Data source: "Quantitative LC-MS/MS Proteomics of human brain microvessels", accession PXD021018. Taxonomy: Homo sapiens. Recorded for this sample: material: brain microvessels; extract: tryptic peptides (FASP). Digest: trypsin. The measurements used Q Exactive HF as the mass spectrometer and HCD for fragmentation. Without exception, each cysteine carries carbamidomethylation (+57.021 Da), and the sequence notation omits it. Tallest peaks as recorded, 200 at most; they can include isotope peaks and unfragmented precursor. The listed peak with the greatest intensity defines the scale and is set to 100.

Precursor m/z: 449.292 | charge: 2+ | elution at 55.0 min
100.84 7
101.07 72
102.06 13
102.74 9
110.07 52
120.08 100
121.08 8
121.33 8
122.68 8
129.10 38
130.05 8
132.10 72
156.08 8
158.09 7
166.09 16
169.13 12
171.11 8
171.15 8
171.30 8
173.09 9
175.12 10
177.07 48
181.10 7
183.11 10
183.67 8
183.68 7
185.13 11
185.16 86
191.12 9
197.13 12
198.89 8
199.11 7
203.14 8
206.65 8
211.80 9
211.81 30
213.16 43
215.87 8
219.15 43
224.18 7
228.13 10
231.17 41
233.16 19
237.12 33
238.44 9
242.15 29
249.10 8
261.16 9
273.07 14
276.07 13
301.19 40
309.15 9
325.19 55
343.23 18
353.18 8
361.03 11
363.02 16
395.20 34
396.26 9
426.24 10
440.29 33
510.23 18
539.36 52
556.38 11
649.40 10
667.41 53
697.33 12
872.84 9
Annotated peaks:
y1 132.10
y2 231.17
b3 343.23
b4 440.29
b5 539.36
b6 667.41
y2-18 213.16
b2-18 224.18
b6-18 649.40
PVQ internal 325.19
TPVQ internal 426.24
Imm-Q 101.07
Best match: KLTPVQVL (prob. 98%)
Elemental formula: C42H76N10O11
Theoretical neutral mass: 896.5695 Da
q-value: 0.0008
Protein: Sorbin and SH3 domain-containing protein 1 (SORBS1, Q9BX66)
Protein's organism: Homo sapiens
Neutral mass: 896.569 Da
Termini: one end was not made by the enzyme